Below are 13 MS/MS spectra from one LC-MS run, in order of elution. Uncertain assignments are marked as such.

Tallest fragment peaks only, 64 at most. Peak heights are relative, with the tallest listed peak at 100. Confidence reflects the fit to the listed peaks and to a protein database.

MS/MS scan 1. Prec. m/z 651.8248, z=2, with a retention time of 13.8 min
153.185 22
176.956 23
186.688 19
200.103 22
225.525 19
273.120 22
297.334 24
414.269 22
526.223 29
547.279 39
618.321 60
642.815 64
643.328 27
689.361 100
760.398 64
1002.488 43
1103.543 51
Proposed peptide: QATGNAAAAGNAGTK (prob. 0.90)
PTMs: none; Formula: C51H87N19O21
Fragment assignments: {"200.103": "b2", "273.120": "int. TGN", "526.223": "b6-NH3", "547.279": "y6", "618.321": "y7", "642.815": "p-H2O(2+)", "689.361": "y8", "760.398": "y9", "1002.488": "y12", "1103.543": "y13"}

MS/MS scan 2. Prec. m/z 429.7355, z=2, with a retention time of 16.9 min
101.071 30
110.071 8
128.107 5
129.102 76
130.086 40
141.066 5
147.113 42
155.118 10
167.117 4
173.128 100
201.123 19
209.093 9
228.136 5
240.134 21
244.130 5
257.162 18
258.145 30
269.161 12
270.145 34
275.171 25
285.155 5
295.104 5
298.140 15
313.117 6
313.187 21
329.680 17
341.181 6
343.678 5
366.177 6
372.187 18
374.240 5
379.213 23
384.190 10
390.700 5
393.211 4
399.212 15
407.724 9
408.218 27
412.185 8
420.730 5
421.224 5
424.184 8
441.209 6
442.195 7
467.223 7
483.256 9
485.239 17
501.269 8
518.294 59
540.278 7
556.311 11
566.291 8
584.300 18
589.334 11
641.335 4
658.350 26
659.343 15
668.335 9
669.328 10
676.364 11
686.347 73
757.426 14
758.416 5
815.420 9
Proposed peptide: TVS[-18.0106]ASGVQK (prob. 0.90)
PTMs: dehydration on S3; Formula: C36H63N11O13
Fragment assignments: {"101.071": "immonium Q", "129.102": "y1-H2O", "130.086": "y1-NH3", "141.066": "int. S[-18.0106]A", "147.113": "y1", "173.128": "a2", "201.123": "b2", "228.136": "int. VQ", "240.134": "int. VS[-18.0106]A", "244.130": "int. SGV", "257.162": "y2-H2O", "258.145": "y2-NH3", "270.145": "b3", "275.171": "y2", "285.155": "int. GVQ", "313.187": "a4", "329.680": "y7(2+)", "341.181": "b4", "372.187": "int. SGVQ", "374.240": "y3", "379.213": "y8(2+)", "420.730": "p-H2O(2+)", "421.224": "p-NH3(2+)", "467.223": "b6-H2O", "485.239": "b6", "501.269": "y5-NH3", "518.294": "y5", "556.311": "a7", "566.291": "b7-H2O", "584.300": "b7", "589.334": "y6", "658.350": "y7", "757.426": "y8"}

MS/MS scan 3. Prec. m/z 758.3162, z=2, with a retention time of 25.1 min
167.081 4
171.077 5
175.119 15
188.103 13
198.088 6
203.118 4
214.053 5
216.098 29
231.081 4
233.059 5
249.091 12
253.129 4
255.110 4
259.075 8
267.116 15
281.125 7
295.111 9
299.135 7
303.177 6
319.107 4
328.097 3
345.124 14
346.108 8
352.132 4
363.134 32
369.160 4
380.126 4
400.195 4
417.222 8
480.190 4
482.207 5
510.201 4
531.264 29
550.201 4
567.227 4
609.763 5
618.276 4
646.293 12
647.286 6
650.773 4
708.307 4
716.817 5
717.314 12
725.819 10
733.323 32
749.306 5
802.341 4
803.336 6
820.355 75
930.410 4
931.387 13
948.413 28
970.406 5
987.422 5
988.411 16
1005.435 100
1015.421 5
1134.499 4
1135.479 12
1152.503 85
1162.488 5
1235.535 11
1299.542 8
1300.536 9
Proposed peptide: NTM[+15.9949]FGQSSDNNQR selected as M+1 (prob. 0.90)
PTMs: oxidation on M3; Formula: C58H91N21O25S
Fragment assignments: {"175.119": "y1", "188.103": "a2", "198.088": "b2-H2O", "216.098": "b2", "231.081": "int. TM[+15.9949]-H2O", "249.091": "int. TM[+15.9949]", "267.116": "int. M[+15.9949]F-CO", "295.111": "int. M[+15.9949]F", "299.135": "b3-CH4SO", "303.177": "y2", "345.124": "b3-H2O", "346.108": "b3-NH3", "352.132": "int. M[+15.9949]FG", "363.134": "b3", "400.195": "y3-NH3", "417.222": "y3", "480.190": "int. M[+15.9949]FGQ", "482.207": "a4", "510.201": "b4", "531.264": "y4", "550.201": "b5-NH3", "567.227": "b5", "646.293": "y5", "725.819": "p-CH4SO(2+)", "733.323": "y6", "749.306": "p-NH3(2+)", "802.341": "y7-H2O", "803.336": "y7-NH3", "820.355": "y7", "930.410": "y8-H2O", "931.387": "y8-NH3", "948.413": "y8", "987.422": "y9-H2O", "988.411": "y9-NH3", "1005.435": "y9", "1134.499": "y10-H2O", "1135.479": "y10-NH3", "1152.503": "y10", "1235.535": "y11-CH4SO", "1299.542": "y11", "1300.536": "y11 M+1"}

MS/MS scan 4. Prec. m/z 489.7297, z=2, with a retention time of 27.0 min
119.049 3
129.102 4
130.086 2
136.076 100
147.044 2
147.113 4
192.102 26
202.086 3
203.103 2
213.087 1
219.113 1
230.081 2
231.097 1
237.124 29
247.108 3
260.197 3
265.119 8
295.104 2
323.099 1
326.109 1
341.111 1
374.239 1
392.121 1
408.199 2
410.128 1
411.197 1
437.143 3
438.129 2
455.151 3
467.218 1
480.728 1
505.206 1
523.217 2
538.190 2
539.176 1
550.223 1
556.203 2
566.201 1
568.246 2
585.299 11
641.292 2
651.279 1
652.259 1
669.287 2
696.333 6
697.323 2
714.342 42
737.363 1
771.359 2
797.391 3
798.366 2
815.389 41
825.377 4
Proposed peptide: YTED[-18.0106]GGNLK (prob. 0.80)
Fragment assignments: {"129.102": "y1-H2O", "130.086": "y1-NH3", "136.076": "immonium Y", "147.113": "y1", "203.103": "int. TE-CO", "213.087": "int. TE-H2O", "231.097": "int. TE", "237.124": "a2", "247.108": "b2-H2O", "260.197": "y2", "265.119": "b2", "326.109": "int. D[-18.0106]GGN", "341.111": "int. ED[-18.0106]GG", "374.239": "y3", "408.199": "y8(2+)", "480.728": "p-H2O(2+)", "585.299": "y6", "696.333": "y7-H2O", "714.342": "y7", "798.366": "y8-NH3", "815.389": "y8"}

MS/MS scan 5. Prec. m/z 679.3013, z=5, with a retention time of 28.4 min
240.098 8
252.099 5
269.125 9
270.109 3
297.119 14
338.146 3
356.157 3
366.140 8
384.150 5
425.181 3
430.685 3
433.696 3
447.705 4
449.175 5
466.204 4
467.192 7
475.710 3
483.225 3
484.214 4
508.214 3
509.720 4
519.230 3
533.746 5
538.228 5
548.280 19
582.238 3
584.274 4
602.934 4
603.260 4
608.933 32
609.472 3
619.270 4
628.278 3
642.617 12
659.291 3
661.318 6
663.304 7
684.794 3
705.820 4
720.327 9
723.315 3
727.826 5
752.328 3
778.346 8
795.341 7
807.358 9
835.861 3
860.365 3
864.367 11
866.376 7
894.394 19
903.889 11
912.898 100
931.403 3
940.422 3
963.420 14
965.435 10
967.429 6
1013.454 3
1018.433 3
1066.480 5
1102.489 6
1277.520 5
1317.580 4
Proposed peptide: EGAGSTAGTDHGNVNVTPGDTHSQHASSGN[+0.9840]GSSAAR (prob. 0.90)
PTMs: deamidation on N30; Formula: C132H206N48O58
Fragment assignments: {"240.098": "b3-H2O", "270.109": "int. PGD", "297.119": "b4-H2O", "384.150": "b5-H2O", "447.705": "y10(2+)", "483.225": "y11(2+)", "508.214": "int. PGDTH", "519.230": "y16(3+)", "548.280": "y6", "608.933": "y19(3+)", "642.617": "y20(3+)", "659.291": "y14(2+)", "663.304": "y7", "684.794": "b15(2+)", "720.327": "y8", "727.826": "y15(2+)", "778.346": "y16(2+)", "807.358": "y9", "835.861": "y17(2+)", "864.367": "y18(2+)", "894.394": "y10", "903.889": "y19-H2O(2+)", "912.898": "y19(2+)", "940.422": "y29(3+)", "963.420": "y20(2+)", "965.435": "y11", "1102.489": "y12", "1317.580": "y14"}

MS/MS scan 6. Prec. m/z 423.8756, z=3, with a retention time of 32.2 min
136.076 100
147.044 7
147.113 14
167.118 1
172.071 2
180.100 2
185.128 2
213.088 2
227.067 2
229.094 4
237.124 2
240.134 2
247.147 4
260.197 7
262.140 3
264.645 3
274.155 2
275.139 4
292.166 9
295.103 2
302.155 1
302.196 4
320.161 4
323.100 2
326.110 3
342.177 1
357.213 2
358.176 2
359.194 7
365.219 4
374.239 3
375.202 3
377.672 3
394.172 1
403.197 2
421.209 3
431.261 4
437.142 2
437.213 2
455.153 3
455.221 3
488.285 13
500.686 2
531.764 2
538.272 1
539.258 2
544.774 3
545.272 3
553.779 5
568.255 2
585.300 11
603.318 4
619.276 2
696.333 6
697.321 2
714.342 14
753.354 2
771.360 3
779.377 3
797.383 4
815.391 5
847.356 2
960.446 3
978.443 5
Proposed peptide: YKYTE[-18.0106]DGGNLK (prob. 0.65) / YKYTED[-18.0106]GGNLK (prob. 0.20)
Same sequence; the site is what is uncertain.
Fragment assignments (first sequence): {"136.076": "immonium Y", "147.113": "y1", "172.071": "int. GN", "213.088": "int. TE[-18.0106]", "227.067": "int. E[-18.0106]D", "229.094": "int. GGN", "260.197": "y2", "274.155": "b2-H2O", "275.139": "b2-NH3", "292.166": "b2", "302.155": "y6(2+)", "342.177": "int. GGNL", "357.213": "y3-NH3", "374.239": "y3", "431.261": "y4", "437.213": "b3-H2O", "488.285": "y5", "538.272": "b4-H2O", "544.774": "y10-H2O(2+)", "545.272": "y10-NH3(2+)", "553.779": "y10(2+)", "585.300": "y6-H2O", "603.318": "y6", "696.333": "y7-H2O", "697.321": "y7-NH3", "714.342": "y7", "797.383": "y8-H2O", "815.391": "y8", "960.446": "y9-H2O", "978.443": "y9"}

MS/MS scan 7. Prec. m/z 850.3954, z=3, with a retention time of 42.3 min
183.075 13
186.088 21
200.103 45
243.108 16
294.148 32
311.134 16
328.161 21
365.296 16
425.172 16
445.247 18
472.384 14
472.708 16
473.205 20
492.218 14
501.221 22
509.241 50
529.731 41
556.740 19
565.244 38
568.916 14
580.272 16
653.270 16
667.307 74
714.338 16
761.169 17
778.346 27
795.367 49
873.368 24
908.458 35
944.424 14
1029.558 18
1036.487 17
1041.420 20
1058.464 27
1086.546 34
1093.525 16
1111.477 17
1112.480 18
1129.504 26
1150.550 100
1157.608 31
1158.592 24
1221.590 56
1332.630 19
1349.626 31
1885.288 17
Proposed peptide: QAQGTEGSNAGGAAQAGGQLQSASQM[+15.9949]K (prob. 0.99)
PTMs: oxidation on M26; Formula: C99H165N35O42S
Fragment assignments: {"183.075": "b2-NH3", "186.088": "int. QG", "200.103": "b2", "243.108": "int. NAG", "294.148": "y2", "311.134": "b3-NH3", "328.161": "b3", "492.218": "y4-NH3", "509.241": "y4", "580.272": "y5", "667.307": "y6", "778.346": "y7-NH3", "795.367": "y7", "873.368": "b9", "908.458": "y8", "1041.420": "b12-NH3", "1058.464": "b12", "1086.546": "y11-CH4SO", "1093.525": "y10", "1111.477": "b13-H2O", "1112.480": "b13-H2O M+1", "1129.504": "b13", "1150.550": "y11", "1221.590": "y12", "1332.630": "y13-NH3", "1349.626": "y13"}

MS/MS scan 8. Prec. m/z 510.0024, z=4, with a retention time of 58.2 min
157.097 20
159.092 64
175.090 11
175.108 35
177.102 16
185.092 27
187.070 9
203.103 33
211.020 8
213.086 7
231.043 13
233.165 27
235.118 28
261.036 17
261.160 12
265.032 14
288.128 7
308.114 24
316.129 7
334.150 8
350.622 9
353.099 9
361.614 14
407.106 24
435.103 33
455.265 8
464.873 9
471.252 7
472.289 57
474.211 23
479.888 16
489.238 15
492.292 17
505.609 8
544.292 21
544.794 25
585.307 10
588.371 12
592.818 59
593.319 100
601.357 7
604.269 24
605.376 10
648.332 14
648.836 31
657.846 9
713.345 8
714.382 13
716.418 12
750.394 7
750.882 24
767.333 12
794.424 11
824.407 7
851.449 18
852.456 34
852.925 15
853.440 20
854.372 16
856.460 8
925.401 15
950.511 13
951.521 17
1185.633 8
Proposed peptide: TTEGFWEPHVHNQPSIR selected as M+2 (prob. 0.90)
PTMs: none; Formula: C91H131N27O27
Fragment assignments: {"159.092": "immonium W", "175.108": "a2", "185.092": "b2-H2O", "203.103": "b2", "455.265": "y4-NH3", "472.289": "y4", "544.292": "y9(2+)", "544.794": "y9(2+) M+1", "592.818": "y10(2+)", "593.319": "y10(2+) M+1", "648.332": "y11-H2O(2+)", "648.836": "y11-H2O(2+) M+1", "713.345": "int. PHVHNQ", "851.449": "y7", "852.456": "y7 M+1", "950.511": "y8", "951.521": "y8 M+1"}

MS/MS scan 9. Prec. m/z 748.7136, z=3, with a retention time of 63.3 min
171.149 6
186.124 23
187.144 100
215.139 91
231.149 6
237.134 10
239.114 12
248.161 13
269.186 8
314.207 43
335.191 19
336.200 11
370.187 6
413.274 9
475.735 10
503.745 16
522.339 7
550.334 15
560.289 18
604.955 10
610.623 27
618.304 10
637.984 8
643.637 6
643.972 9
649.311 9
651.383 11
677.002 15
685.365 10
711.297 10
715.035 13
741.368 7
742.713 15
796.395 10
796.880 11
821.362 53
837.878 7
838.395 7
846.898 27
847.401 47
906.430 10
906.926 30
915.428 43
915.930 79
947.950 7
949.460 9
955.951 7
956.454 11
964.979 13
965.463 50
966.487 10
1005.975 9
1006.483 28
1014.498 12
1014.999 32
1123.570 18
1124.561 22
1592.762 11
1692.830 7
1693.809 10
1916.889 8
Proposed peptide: TLVVHTLEDDLGKGDNAESTK selected as M+2 (prob. 0.99)
PTMs: none; Formula: C94H156N26O37
Fragment assignments: {"186.124": "int. GK", "187.144": "a2", "215.139": "b2", "237.134": "int. VH", "239.114": "int. HT", "248.161": "y2", "314.207": "b3", "335.191": "y3", "413.274": "b4", "503.745": "y10(2+)", "522.339": "a5", "550.334": "b5", "560.289": "y11(2+)", "649.311": "y6", "651.383": "b6", "821.362": "y8", "838.395": "y16-NH3(2+)", "846.898": "y16(2+)", "847.401": "y16(2+) M+1", "906.430": "y17-H2O(2+)", "906.926": "y17-NH3(2+)", "915.428": "y17(2+)", "915.930": "y17(2+) M+1", "949.460": "y9", "955.951": "y18-H2O(2+)", "956.454": "y18-NH3(2+)", "1005.975": "y19-NH3(2+)", "1006.483": "y10", "1014.498": "y19(2+)", "1014.999": "y19(2+) M+1", "1123.570": "b10"}

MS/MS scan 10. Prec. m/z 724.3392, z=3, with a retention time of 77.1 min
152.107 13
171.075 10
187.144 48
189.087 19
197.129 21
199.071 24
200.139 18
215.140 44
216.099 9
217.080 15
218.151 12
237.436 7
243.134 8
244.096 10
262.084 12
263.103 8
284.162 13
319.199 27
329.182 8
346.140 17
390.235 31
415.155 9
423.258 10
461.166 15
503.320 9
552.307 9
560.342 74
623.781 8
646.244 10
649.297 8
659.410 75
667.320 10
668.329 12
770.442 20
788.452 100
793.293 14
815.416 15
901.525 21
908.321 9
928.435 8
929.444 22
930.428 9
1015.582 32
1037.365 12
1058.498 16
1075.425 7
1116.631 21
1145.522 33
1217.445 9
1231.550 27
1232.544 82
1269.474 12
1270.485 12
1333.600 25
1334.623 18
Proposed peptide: ESFDGQM[+15.9949]NETNIEVGIATAK selected as M+1 (prob. 0.99)
PTMs: oxidation on M7; Formula: C90H144N24O36S
Fragment assignments: {"189.087": "a2", "199.071": "b2-H2O", "200.139": "y2-H2O", "215.140": "int. IE-CO", "216.099": "int. TN", "217.080": "b2", "218.151": "y2", "243.134": "int. IE", "244.096": "int. NE", "262.084": "int. M[+15.9949]N", "263.103": "int. FD", "319.199": "y3", "329.182": "int. TNI", "346.140": "b3-H2O", "390.235": "y4", "461.166": "b4-H2O", "503.320": "y5", "560.342": "y6", "646.244": "b6-H2O", "659.410": "y7", "770.442": "y8-H2O", "788.452": "y8", "1015.582": "y10", "1116.631": "y11", "1269.474": "b11", "1270.485": "b11 M+1"}

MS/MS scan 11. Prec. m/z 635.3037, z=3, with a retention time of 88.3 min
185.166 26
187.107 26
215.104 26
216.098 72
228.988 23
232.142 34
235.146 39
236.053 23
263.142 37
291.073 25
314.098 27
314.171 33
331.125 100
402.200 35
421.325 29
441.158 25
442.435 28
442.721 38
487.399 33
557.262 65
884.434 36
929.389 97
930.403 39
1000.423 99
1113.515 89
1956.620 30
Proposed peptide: SQDVVYVLAGCAHDVDGR (prob. 0.90)
PTMs: none; Formula: C80H126N24O28S
Fragment assignments: {"215.104": "y4-NH3(2+)", "216.098": "b2", "232.142": "y2", "314.098": "b3-NH3", "314.171": "int. DVV", "331.125": "b3", "557.262": "y11(2+)", "929.389": "y9", "1000.423": "y10", "1113.515": "y11"}

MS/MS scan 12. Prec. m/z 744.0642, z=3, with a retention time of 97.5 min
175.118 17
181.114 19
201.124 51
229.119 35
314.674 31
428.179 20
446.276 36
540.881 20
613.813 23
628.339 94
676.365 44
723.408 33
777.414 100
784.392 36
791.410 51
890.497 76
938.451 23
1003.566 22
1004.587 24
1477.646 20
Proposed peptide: DLKPGDSAPPFTIITTEGTLR selected as M+1 (prob. 0.90)
PTMs: none; Formula: C99H161N25O33
Fragment assignments: {"175.118": "y1", "201.124": "a2", "229.119": "b2", "428.179": "int. PGDSA", "446.276": "y4", "613.813": "b12(2+)", "676.365": "y6", "723.408": "y13(2+)", "777.414": "y7", "784.392": "b8", "890.497": "y8", "1003.566": "y9"}

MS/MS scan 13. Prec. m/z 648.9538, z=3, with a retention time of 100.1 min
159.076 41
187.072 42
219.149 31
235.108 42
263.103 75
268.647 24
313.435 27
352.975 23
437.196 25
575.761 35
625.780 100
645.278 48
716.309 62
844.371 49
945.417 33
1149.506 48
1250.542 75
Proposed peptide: ADFDFVTGFTQAHW[+31.9898]DR (prob. 0.35)
Fragment assignments: {"159.076": "a2", "187.072": "b2", "235.108": "int. DF-CO", "263.103": "int. DF", "625.780": "y10(2+)", "645.278": "y4", "716.309": "y5", "844.371": "y6", "945.417": "y7", "1149.506": "y9", "1250.542": "y10"}

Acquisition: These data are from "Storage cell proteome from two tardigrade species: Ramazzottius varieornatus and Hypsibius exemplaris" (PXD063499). Species in the dataset: Ramazzottius varieornatus and Hypsibius exemplaris. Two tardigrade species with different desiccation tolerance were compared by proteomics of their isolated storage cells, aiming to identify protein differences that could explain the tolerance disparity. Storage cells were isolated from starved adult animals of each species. Conditions of this sample: material: storage cells; treatment: starved 48 h. Protein digestion was performed with trypsin. Mass spectrometer Orbitrap Exploris 480, fragmentation HCD.